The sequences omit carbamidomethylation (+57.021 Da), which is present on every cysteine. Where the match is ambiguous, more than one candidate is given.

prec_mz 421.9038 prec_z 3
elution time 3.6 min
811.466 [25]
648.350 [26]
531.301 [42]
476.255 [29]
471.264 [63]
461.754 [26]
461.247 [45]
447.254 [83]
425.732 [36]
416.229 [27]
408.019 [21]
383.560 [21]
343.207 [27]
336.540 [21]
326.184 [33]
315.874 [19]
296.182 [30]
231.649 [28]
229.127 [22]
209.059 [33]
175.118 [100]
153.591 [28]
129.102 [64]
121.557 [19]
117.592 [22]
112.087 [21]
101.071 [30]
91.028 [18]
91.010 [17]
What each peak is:
y1 +R: 175.118
y3 +PA: 343.207
y5 +GA: 471.264
y10²⁺: 476.255
b8²⁺: 425.732
b9²⁺ +A: 461.247
y2-NH3: 229.127
y3-NH3: 326.184
b2-NH3: 296.182
b6-NH3: 648.350
prec-NH3³⁺: 416.229
Imm-Q: 101.071
Imm-R-NH3: 112.087
Putative IDs:
* RRPPASQGAPAR - 90%
Mods: none
Calculated monoisotopic mass: 1262.6956 Da
Precursor mass error: -4.8 ppm
Bond coverage: 5 of 11
Protein match: Putative Fe-S oxidoreductase (NITMOv2_4340, A0A0K2GIF4)
Organism: Nitrospira moscoviensis

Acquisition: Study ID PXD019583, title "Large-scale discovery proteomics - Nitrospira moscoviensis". In terms of species, the sample is from Nitrospira moscoviensis. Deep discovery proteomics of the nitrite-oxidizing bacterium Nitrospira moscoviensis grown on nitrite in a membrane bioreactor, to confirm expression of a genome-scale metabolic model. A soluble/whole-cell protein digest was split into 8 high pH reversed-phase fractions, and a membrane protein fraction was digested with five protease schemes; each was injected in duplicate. Digest: trypsin. Data were collected on Q Exactive.